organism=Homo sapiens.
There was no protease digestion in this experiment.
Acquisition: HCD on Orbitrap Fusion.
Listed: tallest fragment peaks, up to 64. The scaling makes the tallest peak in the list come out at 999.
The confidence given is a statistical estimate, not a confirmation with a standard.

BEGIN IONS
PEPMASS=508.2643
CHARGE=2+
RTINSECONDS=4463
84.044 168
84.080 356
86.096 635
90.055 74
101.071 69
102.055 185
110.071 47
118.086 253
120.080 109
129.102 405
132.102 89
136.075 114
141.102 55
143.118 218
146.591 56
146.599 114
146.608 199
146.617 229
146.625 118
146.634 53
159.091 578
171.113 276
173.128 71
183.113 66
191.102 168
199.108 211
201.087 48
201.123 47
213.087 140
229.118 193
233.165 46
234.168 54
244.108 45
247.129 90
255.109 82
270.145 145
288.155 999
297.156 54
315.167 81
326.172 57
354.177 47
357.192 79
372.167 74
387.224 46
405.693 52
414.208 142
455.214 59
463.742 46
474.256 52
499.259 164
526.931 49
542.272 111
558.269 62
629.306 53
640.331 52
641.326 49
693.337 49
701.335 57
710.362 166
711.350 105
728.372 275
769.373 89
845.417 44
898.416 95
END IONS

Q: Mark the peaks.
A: y3 (288.155), L/I immonium (86.096), W immonium (159.091), b2 (171.113), b7 (728.372), a2 (143.118), int PT (199.108), y2 (191.102), Q-NH3 immonium (84.044), b7-H2O (710.362), prec-H2O++ (499.259), y3-H2O (270.145), b5 (542.272), b7-NH3 (711.350), int QSV (315.167), b3 (357.192), y1 (90.055), int WGQ (372.167), Q immonium (101.071), int QSV-H2O (297.156), b6 (629.306), y5 (474.256), y7-H2O (641.326), y4 (387.224), int WG (244.108), y8 (845.417)

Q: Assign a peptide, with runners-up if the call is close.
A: {"GLWGQSVPTA": 0.99}

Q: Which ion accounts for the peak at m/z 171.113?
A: The ion b2 accounts for m/z 171.113: the first 2 residues (GL), charge 1+.

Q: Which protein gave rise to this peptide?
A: Tumor necrosis factor receptor superfamily member 10D (TNFRSF10D, Q9UBN6), residues 2 to 11.

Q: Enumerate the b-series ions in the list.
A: b2, b3, b5, b6 and b7.